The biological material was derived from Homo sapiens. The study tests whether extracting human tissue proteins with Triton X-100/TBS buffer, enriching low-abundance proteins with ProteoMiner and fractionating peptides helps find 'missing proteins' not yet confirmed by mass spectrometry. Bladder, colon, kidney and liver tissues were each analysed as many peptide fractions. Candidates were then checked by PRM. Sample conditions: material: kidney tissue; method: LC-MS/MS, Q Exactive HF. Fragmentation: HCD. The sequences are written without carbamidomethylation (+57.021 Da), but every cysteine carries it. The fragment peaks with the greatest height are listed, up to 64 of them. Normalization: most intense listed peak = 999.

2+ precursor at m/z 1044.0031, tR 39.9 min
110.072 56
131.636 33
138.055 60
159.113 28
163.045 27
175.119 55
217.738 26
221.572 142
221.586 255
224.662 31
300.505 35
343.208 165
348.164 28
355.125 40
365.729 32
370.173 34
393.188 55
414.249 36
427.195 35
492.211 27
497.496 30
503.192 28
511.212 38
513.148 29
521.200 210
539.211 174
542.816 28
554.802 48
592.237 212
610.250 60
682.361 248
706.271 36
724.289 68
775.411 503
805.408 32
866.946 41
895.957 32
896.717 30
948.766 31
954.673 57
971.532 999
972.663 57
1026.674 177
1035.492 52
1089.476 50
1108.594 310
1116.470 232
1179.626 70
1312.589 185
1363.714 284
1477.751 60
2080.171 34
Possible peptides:
1. [-17.0265]-QGEGPSANPSAHPVPTYAPAR	99%
Elemental formula: C91H135N27O30; Precursor mass error: +2.3 ppm; Backbone bonds with an ion: 11 of 20; Protein: Paralemmin-3 (PALM3, A6NDB9); Location: 626-646; Protein's organism: Homo sapiens; Precursor neutral mass: 2085.992 Da; Order not shown by the fragments: Q1-G4, P5-S6, P9-S10, P13-V14, P15-Y17, P19-A20
Peak assignments:
m/z 971.532: y9
m/z 775.411: y7
m/z 1108.594: y10
m/z 1363.714: y13
m/z 682.361: y13(2+)
m/z 1116.470: b12
m/z 592.237: b7-18
m/z 521.200: b6-18
m/z 1312.589: b14
m/z 539.211: b6
m/z 343.208: y3
m/z 1179.626: y11
m/z 724.289: b8
m/z 1477.751: y14
m/z 610.250: b7
m/z 110.072: H immonium
m/z 175.119: y1
m/z 393.188: int(PSAH)
m/z 1035.492: precursor-17(2+)
m/z 554.802: y10(2+)
m/z 866.946: y17(2+)
m/z 355.125: b4
m/z 511.212: a6
m/z 706.271: b8-18
m/z 414.249: y4
m/z 370.173: int(PSAN)